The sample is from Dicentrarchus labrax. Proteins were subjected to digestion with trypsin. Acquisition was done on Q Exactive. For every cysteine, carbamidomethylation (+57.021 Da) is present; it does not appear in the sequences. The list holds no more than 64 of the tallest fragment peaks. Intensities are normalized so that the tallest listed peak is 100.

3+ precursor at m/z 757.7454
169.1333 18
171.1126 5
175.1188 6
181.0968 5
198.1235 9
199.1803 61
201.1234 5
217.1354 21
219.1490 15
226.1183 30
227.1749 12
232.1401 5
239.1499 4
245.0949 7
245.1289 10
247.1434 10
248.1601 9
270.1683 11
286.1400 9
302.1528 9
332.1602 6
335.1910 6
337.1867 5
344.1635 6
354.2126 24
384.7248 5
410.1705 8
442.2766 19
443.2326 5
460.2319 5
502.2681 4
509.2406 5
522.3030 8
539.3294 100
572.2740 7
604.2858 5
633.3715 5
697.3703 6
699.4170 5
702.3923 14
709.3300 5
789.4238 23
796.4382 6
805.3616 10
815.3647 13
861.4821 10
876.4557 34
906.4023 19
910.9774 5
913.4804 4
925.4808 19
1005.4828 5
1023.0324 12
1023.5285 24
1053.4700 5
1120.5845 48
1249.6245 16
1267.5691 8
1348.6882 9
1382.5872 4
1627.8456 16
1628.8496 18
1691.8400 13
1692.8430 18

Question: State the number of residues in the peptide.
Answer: 20 amino acid residues.

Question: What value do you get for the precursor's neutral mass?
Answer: Mass (neutral) 2270.214 Da, computed as (m/z − 1.00728) × 3.

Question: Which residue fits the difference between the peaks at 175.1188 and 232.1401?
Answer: The separation is 57.0213, consistent with glycine (G) at residue mass 57.0215.

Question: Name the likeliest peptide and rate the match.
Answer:
- LIPQKPM(ox)VVEPFSSYPPLGR - confident

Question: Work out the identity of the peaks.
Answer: 539.3294 -> y5 | 199.1803 -> a2 | 1120.5845 -> y10 | 876.4557 -> y8 | 226.1183 -> internal PQ | 354.2126 -> internal PQK | 1023.5285 -> y9 | 789.4238 -> y7 | 217.1354 -> internal PF-CO | 442.2766 -> y4 | 1628.8496 -> y15-CH4SO isotope | 1692.8430 -> y15 isotope | 1627.8456 -> y15-CH4SO | 1249.6245 -> y11 | 702.3923 -> y6 | 1691.8400 -> y15 | 227.1749 -> b2 | 1023.0324 -> y18++ | 270.1683 -> y5++ | 245.1289 -> internal PF | 1348.6882 -> y12 | 198.1235 -> internal PQ-CO | 522.3030 -> y5-NH3 | 245.0949 -> internal PM(ox) | 572.2740 -> internal PM(ox)VVE | 175.1188 -> y1 | 332.1602 -> internal PFS | 344.1635 -> internal PM(ox)V | 697.3703 -> internal PQKPM(ox)V | 171.1126 -> internal LG | 232.1401 -> y2 | 443.2326 -> internal PM(ox)VV

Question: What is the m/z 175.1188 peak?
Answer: The ion at m/z 175.1188 is y1, corresponding to the last residue (R), charge 1+.

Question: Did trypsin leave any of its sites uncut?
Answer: Zero.

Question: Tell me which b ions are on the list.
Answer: b2.